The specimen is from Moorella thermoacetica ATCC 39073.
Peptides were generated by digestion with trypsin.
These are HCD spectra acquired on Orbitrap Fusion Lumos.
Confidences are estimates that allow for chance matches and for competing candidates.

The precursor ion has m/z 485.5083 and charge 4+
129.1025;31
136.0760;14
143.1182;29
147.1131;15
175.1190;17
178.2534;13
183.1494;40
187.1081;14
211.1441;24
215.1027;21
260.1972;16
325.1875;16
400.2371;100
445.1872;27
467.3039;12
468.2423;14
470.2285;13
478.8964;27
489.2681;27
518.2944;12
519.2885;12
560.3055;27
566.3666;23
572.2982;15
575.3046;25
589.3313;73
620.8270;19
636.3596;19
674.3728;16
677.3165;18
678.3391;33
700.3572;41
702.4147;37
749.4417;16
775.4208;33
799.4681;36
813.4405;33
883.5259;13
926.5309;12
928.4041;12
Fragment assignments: y1 +K 147.1131, y2 +I 260.1972, y5 +GGD 489.2681, y6 +A 560.3055, y9 +PLL 883.5259, b9 928.4041, y1-H2O 129.1025
Proposed sequence: AMHAGM[Oxidation]DVVKPLLAGGDIK
How sure: 55%
Alternative assignments: AM[Oxidation]HAGMDVVKPLLAGGDIK 35%
The doubt is over which residue is modified.
Probable co-eluting peptide: VDADQLIQLM[Oxidation]HR (3+), giving y1 175.1190, b2 215.1027, y4 572.2982, y5 700.3572, y6 813.4405, y7 926.5309